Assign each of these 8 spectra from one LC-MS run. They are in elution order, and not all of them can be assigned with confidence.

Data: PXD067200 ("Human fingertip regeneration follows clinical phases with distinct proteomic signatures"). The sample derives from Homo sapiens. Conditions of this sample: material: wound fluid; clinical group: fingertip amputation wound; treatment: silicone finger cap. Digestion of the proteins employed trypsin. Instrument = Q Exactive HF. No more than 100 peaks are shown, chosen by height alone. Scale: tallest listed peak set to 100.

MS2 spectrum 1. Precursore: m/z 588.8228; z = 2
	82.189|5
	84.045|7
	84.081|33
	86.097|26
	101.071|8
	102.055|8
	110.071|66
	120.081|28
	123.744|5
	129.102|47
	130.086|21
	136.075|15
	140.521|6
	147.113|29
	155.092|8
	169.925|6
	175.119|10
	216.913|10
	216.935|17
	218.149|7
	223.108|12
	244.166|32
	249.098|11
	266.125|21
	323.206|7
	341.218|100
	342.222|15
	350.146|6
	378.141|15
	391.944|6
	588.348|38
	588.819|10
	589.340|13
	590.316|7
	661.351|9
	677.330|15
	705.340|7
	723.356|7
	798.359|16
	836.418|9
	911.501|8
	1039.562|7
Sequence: HQQTVT(+27.99)IPPK
P(correct): 45%
Also possible: HQQT(+27.99)VTIPPK, 40%; other, 15%
These differ only in where the modification sits.
Assignments (best match): 84.045 -> Q-NH3 immonium, 84.081 -> K-NH3 immonium, 86.097 -> L/I immonium, 101.071 -> Q immonium, 110.071 -> H immonium, 129.102 -> y1-H2O, 130.086 -> y1-NH3, 147.113 -> y1, 244.166 -> y2, 249.098 -> b2-NH3, 266.125 -> b2, 323.206 -> y3-H2O, 341.218 -> y3, 342.222 -> y3 M+1, 588.819 -> precursor++, 836.418 -> b7

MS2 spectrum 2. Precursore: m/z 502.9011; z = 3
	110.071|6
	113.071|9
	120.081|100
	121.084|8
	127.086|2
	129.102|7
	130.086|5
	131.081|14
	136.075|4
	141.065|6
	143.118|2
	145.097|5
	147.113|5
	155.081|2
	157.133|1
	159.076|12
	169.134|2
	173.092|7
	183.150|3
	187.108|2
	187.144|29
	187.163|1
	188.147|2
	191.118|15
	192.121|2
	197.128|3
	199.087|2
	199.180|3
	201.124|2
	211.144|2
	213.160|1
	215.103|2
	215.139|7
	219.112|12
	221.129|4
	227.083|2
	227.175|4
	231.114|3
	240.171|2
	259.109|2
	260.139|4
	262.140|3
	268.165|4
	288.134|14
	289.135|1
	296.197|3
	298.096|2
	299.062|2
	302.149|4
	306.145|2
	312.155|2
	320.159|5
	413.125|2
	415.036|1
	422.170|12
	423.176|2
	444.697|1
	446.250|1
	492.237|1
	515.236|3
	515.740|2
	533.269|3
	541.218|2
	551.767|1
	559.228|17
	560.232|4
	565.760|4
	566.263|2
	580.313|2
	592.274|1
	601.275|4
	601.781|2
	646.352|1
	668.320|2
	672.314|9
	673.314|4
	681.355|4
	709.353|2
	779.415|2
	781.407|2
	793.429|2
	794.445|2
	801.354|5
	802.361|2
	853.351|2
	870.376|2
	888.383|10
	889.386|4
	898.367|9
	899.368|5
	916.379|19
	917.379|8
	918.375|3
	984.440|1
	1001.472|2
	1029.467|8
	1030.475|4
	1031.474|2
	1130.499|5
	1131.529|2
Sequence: GTFATLS(+27.99)ELHC(+57.02)DK
P(correct): 65%
Also possible: GTFAT(+27.99)LSELHC(+57.02)DK, 15%; other, 20%
These differ only in where the modification sits.
Assignments (best match): 110.071 -> H immonium, 120.081 -> F immonium, 121.084 -> F immonium M+1, 129.102 -> y1-H2O, 130.086 -> y1-NH3, 131.081 -> a2, 141.065 -> b2-H2O, 145.097 -> int(AT-CO), 147.113 -> y1, 155.081 -> int(AT-H2O), 159.076 -> b2, 173.092 -> int(AT), 187.144 -> int(TL-CO), 188.147 -> int(TL-CO) M+1, 191.118 -> int(FA-CO), 192.121 -> int(FA-CO) M+1, 197.128 -> int(TL-H2O), 215.139 -> int(TL), 219.112 -> int(FA), 262.140 -> y2, 288.134 -> b3-H2O, 289.135 -> b3-H2O M+1, 298.096 -> int(HC(+57.02)), 302.149 -> int(TFA-H2O), 306.145 -> b3, 320.159 -> int(TFA), 413.125 -> int(HC(+57.02)D), 422.170 -> y3, 423.176 -> y3 M+1, 515.236 -> y8++, 515.740 -> y8++ M+1, 541.218 -> y4-H2O, 559.228 -> y4, 560.232 -> y4 M+1, 565.760 -> y9++, 566.263 -> y9++ M+1, 592.274 -> y10-H2O++, 601.275 -> y10++, 601.781 -> y10++ M+1, 672.314 -> y5, 673.314 -> y5 M+1, 801.354 -> y6, 802.361 -> y6 M+1, 898.367 -> y7-H2O, 899.368 -> y7-H2O M+1, 916.379 -> y7, 917.379 -> y7 M+1, 918.375 -> y7 M+2, 1029.467 -> y8, 1030.475 -> y8 M+1, 1031.474 -> y8 M+2

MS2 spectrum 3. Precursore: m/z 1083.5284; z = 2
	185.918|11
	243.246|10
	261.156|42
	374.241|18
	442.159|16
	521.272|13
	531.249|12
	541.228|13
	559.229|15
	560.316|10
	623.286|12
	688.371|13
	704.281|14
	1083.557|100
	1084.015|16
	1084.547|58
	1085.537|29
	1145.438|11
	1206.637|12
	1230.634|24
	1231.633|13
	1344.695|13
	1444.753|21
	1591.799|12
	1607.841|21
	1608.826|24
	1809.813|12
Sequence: TEGDGVYTLNNEK(+57.02)QWINK
P(correct): 25%
Also possible: TEGDGVYTLNNE(+57.02)KQWINK, 15%; other, 60%
These differ only in where the modification sits.
Assignments (best match): 261.156 -> y2, 374.241 -> y3, 442.159 -> b5-H2O, 541.228 -> b6-H2O, 559.229 -> b6, 560.316 -> y4, 688.371 -> y5, 704.281 -> b7-H2O, 1230.634 -> y9, 1231.633 -> y9 M+1, 1444.753 -> y11, 1607.841 -> y12

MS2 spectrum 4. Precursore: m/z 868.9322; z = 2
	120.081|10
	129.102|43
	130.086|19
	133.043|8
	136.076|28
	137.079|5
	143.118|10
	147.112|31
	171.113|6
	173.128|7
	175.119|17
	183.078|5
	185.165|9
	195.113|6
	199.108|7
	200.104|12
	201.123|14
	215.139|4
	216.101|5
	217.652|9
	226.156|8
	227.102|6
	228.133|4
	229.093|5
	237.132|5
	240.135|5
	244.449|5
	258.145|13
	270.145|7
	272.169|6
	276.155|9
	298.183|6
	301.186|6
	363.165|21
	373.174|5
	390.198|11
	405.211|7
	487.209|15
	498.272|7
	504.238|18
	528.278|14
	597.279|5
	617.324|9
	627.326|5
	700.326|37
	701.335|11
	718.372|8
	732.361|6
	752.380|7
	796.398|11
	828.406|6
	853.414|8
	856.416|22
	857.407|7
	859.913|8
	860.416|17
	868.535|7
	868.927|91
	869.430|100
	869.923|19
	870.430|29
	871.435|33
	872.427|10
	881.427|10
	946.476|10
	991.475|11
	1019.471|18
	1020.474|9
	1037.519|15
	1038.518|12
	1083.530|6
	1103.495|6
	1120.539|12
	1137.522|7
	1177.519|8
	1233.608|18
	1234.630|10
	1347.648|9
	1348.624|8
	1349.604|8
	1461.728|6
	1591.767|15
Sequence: (+27.99)-LRTEGDGVYTLNNEK
P(correct): 75%
Also possible: LRT(+27.99)EGDGVYTLNNEK, 10%; other, 15%
These differ only in where the modification sits.
Assignments (best match): 129.102 -> y1-H2O, 130.086 -> y1-NH3, 136.076 -> Y immonium, 137.079 -> Y immonium M+1, 147.112 -> y1, 215.139 -> int(TL), 228.133 -> int(LN), 229.093 -> int(NN), 258.145 -> y2-H2O, 276.155 -> y2, 298.183 -> b2, 373.174 -> y3-NH3, 390.198 -> y3, 487.209 -> y4-NH3, 504.238 -> y4, 528.278 -> b4, 617.324 -> y5, 700.326 -> b6, 701.335 -> b6 M+1, 718.372 -> y6, 856.416 -> b8, 859.913 -> precursor-H2O++, 860.416 -> precursor-NH3++, 868.927 -> precursor++, 869.430 -> precursor++ M+1, 881.427 -> y7, 1019.471 -> b9, 1020.474 -> b9 M+1, 1037.519 -> y9, 1038.518 -> y9 M+1, 1103.495 -> b10-NH3, 1120.539 -> b10, 1233.608 -> b11, 1347.648 -> b12

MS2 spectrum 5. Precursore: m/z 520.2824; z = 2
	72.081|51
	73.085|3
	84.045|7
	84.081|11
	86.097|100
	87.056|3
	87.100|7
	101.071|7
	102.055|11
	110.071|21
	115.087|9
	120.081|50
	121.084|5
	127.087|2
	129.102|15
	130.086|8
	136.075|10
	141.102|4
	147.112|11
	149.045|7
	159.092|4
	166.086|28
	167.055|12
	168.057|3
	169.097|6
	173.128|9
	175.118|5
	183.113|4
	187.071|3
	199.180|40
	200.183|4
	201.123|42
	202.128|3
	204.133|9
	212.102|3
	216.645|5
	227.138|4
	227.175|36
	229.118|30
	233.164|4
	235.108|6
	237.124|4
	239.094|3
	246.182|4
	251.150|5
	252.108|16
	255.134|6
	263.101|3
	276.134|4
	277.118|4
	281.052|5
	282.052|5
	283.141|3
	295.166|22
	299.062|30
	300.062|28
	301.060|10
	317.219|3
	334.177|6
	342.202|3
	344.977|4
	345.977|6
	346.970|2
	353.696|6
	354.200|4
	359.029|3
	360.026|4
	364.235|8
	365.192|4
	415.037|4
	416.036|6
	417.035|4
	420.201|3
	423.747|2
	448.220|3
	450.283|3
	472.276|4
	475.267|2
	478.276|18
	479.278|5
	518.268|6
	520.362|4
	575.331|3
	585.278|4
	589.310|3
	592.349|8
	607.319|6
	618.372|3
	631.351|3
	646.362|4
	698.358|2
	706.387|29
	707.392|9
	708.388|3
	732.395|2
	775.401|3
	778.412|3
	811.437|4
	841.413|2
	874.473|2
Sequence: VELLHNPAF
P(correct): 99%
Assignments: 72.081 -> V immonium, 73.085 -> V immonium M+1, 84.045 -> E-H2O immonium, 86.097 -> L/I immonium, 87.056 -> N immonium, 87.100 -> L/I immonium M+1, 102.055 -> E immonium, 110.071 -> H immonium, 120.081 -> F immonium, 121.084 -> F immonium M+1, 141.102 -> int(PA-CO), 166.086 -> y1, 169.097 -> int(PA), 199.180 -> int(LL-CO), 200.183 -> int(LL-CO) M+1, 201.123 -> a2, 202.128 -> a2 M+1, 212.102 -> int(NP), 227.175 -> int(LL), 229.118 -> b2, 237.124 -> y2, 251.150 -> int(LH), 252.108 -> int(HN), 283.141 -> int(NPA), 334.177 -> y3, 342.202 -> b3, 353.696 -> b6++, 354.200 -> b6++ M+1, 364.235 -> int(LLH), 365.192 -> int(LHN), 420.201 -> int(HNPA), 448.220 -> y4, 478.276 -> int(LLHN), 479.278 -> int(LLHN) M+1, 585.278 -> y5, 592.349 -> b5, 698.358 -> y6, 706.387 -> b6, 707.392 -> b6 M+1, 811.437 -> y7, 874.473 -> b8

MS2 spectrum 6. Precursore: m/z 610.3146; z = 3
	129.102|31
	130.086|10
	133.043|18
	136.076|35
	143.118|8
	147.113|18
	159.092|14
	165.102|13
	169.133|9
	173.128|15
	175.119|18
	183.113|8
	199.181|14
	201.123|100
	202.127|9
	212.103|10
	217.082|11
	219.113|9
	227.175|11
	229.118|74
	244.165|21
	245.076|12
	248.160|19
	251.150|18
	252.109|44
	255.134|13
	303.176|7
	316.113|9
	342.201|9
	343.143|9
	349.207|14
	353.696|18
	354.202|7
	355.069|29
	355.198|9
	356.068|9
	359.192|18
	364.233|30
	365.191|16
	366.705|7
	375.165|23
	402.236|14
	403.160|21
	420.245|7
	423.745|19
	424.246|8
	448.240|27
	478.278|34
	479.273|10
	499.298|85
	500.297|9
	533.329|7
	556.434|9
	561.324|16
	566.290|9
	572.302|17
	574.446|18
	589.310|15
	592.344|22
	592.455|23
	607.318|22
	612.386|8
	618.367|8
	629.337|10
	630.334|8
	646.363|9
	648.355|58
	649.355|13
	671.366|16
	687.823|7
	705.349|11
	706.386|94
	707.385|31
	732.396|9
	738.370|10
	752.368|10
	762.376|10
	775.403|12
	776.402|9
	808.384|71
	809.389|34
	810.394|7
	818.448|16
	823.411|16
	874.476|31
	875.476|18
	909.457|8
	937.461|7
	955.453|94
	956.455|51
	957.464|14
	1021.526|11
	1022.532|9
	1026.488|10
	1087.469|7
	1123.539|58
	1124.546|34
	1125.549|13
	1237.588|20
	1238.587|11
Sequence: VELLHNPAFC(+57.02)S(+27.99)LATTK
P(correct): 85%
Also possible: other, 15%
Assignments: 129.102 -> y1-H2O, 130.086 -> y1-NH3, 133.043 -> C(cam) immonium, 147.113 -> y1, 199.181 -> int(LL-CO), 201.123 -> a2, 202.127 -> a2 M+1, 212.103 -> int(NP), 219.113 -> int(AF), 227.175 -> int(LL), 229.118 -> b2, 248.160 -> y2, 251.150 -> int(LH), 252.109 -> int(HN), 342.201 -> b3, 349.207 -> y3, 353.696 -> b6++, 364.233 -> int(LLH), 365.191 -> int(LHN), 402.236 -> y4-H2O, 420.245 -> y4, 478.278 -> int(LLHN), 533.329 -> y5, 592.344 -> b5, 648.355 -> y6, 649.355 -> y6 M+1, 687.823 -> y12++, 705.349 -> b12++, 706.386 -> b6, 707.385 -> b6 M+1, 808.384 -> y7, 809.389 -> y7 M+1, 810.394 -> y7 M+2, 874.476 -> b8, 875.476 -> b8 M+1, 955.453 -> y8, 956.455 -> y8 M+1, 957.464 -> y8 M+2, 1026.488 -> y9, 1123.539 -> y10, 1124.546 -> y10 M+1, 1125.549 -> y10 M+2, 1237.588 -> y11, 1238.587 -> y11 M+1

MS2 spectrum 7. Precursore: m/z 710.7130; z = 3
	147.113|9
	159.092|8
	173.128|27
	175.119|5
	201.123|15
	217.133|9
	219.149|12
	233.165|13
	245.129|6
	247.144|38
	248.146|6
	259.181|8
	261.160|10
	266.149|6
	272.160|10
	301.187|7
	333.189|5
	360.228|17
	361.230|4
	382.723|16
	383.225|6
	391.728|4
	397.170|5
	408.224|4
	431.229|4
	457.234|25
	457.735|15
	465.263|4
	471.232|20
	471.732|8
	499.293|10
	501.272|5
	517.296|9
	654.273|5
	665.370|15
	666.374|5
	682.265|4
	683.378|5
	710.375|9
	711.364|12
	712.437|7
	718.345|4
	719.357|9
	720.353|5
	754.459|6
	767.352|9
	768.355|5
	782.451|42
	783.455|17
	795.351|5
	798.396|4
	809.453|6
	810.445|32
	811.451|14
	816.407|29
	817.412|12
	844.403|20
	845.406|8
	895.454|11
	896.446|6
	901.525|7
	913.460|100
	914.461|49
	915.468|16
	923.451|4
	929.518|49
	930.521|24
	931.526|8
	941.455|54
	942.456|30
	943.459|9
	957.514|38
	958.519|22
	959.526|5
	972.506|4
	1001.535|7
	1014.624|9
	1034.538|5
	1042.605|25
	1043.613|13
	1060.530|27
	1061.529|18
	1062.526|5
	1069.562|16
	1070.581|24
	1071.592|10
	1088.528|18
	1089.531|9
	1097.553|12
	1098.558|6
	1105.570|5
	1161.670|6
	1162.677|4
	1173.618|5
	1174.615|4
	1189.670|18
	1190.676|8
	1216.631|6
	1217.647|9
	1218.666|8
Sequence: RTVAAPSVFIFPPS(+27.99)DEQLK
P(correct): 35%
Also possible: other, 65%
Assignments: 147.113 -> y1, 272.160 -> int(TVA), 333.189 -> b7-H2O++, 360.228 -> int(VFI), 361.230 -> int(VFI) M+1, 382.723 -> b8-H2O++, 383.225 -> b8-H2O++ M+1, 391.728 -> b8++, 431.229 -> int(PSVF), 465.263 -> b9++, 471.232 -> y8++, 471.732 -> y8++ M+1, 499.293 -> b5, 517.296 -> y4, 665.370 -> b7-H2O, 666.374 -> b7-H2O M+1, 682.265 -> int(PPS(+27.99)DEQ), 683.378 -> b7, 754.459 -> a8, 782.451 -> b8, 783.455 -> b8 M+1, 844.403 -> y7, 845.406 -> y7 M+1, 901.525 -> a9, 923.451 -> y8-H2O, 929.518 -> b9, 930.521 -> b9 M+1, 931.526 -> b9 M+2, 941.455 -> y8, 942.456 -> y8 M+1, 943.459 -> y8 M+2, 1042.605 -> b10, 1043.613 -> b10 M+1, 1088.528 -> y9, 1089.531 -> y9 M+1, 1161.670 -> a11, 1162.677 -> a11 M+1, 1189.670 -> b11, 1190.676 -> b11 M+1

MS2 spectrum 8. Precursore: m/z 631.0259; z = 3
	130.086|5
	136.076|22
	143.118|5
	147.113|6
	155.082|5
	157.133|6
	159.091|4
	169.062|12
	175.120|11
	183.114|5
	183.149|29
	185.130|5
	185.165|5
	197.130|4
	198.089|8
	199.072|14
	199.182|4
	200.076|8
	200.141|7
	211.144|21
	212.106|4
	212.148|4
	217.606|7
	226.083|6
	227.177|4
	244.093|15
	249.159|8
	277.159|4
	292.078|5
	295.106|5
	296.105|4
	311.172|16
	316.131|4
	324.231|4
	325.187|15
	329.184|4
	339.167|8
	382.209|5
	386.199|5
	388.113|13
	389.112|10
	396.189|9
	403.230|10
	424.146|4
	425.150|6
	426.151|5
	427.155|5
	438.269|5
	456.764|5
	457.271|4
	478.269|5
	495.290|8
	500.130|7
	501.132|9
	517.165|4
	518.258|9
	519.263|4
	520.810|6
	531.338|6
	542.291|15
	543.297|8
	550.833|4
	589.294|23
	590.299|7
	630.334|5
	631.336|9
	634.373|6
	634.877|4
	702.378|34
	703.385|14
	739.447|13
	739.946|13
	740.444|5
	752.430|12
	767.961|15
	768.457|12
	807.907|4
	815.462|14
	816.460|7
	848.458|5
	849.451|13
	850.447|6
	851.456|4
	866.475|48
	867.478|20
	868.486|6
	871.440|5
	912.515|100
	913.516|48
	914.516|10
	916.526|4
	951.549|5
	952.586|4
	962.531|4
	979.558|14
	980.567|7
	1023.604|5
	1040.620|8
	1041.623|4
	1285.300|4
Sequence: KEGGLGPLNIPLLADVT(+27.99)R
P(correct): 85%
Also possible: other, 15%
Assignments: 155.082 -> int(GP), 157.133 -> int(LA-CO), 175.120 -> y1, 183.149 -> int(PL-CO), 185.130 -> int(LA), 199.182 -> int(LL-CO), 211.144 -> int(PL), 212.148 -> int(PL) M+1, 226.083 -> int(EGG-H2O), 227.177 -> int(LL), 244.093 -> int(EGG), 311.172 -> b7-H2O++, 325.187 -> int(PLN), 382.209 -> int(GPLN), 386.199 -> y3-NH3, 403.230 -> y3, 438.269 -> int(PLNI), 456.764 -> y8++, 518.258 -> y4, 519.263 -> y4 M+1, 542.291 -> b6, 543.297 -> b6 M+1, 589.294 -> y5, 590.299 -> y5 M+1, 702.378 -> y6, 703.385 -> y6 M+1, 752.430 -> b8, 815.462 -> y7, 816.460 -> y7 M+1, 848.458 -> b9-H2O, 849.451 -> b9-NH3, 850.447 -> b9-NH3 M+1, 851.456 -> b9-NH3 M+2, 866.475 -> b9, 867.478 -> b9 M+1, 868.486 -> b9 M+2, 912.515 -> y8, 913.516 -> y8 M+1, 914.516 -> y8 M+2, 962.531 -> b10-NH3, 979.558 -> b10, 980.567 -> b10 M+1